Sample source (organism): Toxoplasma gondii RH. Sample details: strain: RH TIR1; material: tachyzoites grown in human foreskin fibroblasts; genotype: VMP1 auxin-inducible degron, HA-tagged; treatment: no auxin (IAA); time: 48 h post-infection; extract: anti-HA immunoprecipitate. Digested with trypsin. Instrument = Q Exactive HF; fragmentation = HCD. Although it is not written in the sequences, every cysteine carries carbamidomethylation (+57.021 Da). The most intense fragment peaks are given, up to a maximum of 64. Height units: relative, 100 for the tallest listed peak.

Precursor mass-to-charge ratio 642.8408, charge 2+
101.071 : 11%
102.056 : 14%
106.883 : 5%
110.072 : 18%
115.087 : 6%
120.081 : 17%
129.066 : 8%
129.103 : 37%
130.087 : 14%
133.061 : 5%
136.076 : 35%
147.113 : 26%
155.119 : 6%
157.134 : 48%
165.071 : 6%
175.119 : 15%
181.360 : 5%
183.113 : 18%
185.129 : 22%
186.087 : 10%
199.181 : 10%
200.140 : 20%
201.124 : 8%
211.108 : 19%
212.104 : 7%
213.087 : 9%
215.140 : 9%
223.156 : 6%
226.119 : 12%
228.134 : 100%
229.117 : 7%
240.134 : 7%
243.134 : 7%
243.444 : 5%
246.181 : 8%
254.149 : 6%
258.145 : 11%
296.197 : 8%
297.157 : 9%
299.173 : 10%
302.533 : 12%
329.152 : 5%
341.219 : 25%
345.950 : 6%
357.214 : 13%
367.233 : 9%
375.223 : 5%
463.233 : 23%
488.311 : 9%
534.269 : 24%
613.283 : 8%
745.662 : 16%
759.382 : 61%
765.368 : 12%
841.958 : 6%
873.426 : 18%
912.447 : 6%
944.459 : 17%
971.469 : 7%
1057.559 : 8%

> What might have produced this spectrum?
- LNLANPQAGMQK (99%)

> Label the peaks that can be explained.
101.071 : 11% imm Q
102.056 : 14% ?
106.883 : 5% ?
110.072 : 18% ?
115.087 : 6% ?
120.081 : 17% ?
129.066 : 8% internal AG
129.103 : 37% y1-H2O
130.087 : 14% y1-NH3
133.061 : 5% ?
136.076 : 35% ?
147.113 : 26% y1
155.119 : 6% ?
157.134 : 48% internal LA-CO
165.071 : 6% ?
175.119 : 15% ?
181.360 : 5% ?
183.113 : 18% ?
185.129 : 22% internal LA
186.087 : 10% internal AN
199.181 : 10% ?
200.140 : 20% a2
201.124 : 8% ?
211.108 : 19% b2-NH3
212.104 : 7% internal NP
213.087 : 9% ?
215.140 : 9% ?
223.156 : 6% ?
226.119 : 12% internal PQ
228.134 : 100% b2
229.117 : 7% ?
240.134 : 7% ?
243.134 : 7% ?
243.444 : 5% ?
246.181 : 8% ?
254.149 : 6% ?
258.145 : 11% y2-NH3
296.197 : 8% ?
297.157 : 9% internal PQA
299.173 : 10% internal NLA
302.533 : 12% ?
329.152 : 5% ?
341.219 : 25% b3
345.950 : 6% ?
357.214 : 13% ?
367.233 : 9% ?
375.223 : 5% ?
463.233 : 23% y4
488.311 : 9% ?
534.269 : 24% y5
613.283 : 8% ?
745.662 : 16% ?
759.382 : 61% y7
765.368 : 12% ?
841.958 : 6% ?
873.426 : 18% y8
912.447 : 6% ?
944.459 : 17% y9
971.469 : 7% ?
1057.559 : 8% ?

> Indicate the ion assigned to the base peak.
Peak m/z 228.134 -> b2: the first 2 residues (LN), charge 1+.

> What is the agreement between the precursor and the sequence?
Referenced to the computed m/z of 642.8401, the error is +1.1 ppm.

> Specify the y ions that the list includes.
y1, y4, y5, y7, y8 and y9.

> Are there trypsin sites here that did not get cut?
No, none.